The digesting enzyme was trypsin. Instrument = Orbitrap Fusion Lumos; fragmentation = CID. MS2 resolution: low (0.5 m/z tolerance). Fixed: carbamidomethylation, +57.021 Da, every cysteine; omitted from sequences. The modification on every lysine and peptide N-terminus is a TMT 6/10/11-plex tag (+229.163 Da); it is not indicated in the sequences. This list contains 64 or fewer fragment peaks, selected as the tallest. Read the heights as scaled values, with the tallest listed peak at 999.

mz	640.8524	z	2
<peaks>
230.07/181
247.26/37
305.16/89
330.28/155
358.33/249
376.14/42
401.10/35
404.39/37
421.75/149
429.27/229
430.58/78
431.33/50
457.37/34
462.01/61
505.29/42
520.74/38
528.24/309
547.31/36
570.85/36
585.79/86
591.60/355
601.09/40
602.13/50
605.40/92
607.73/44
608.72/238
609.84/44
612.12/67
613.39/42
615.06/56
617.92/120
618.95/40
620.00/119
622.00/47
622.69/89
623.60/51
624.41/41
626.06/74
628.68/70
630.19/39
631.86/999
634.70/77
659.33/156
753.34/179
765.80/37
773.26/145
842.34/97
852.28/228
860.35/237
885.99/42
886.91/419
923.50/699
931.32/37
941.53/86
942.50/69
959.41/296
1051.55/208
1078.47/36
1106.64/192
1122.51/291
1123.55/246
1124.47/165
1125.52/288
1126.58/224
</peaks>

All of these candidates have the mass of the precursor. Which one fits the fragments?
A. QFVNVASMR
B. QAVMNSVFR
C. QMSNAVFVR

(B)
Looking at matched b and y ions, we get 5 for A, 14 for B and 8 for C.

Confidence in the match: 0.99
Ions assigned: {"y2-NH3": 305.16, "a1": 330.28, "b1": 358.33, "a2": 401.10, "b2": 429.27, "b3": 528.24, "precursor-H2O++": 631.86, "b4": 659.33, "y6": 753.34, "b5": 773.26, "b6-H2O": 842.34, "y7": 852.28, "b6": 860.35, "y8": 923.50, "b7-H2O": 941.53, "b7": 959.41, "b8": 1106.64}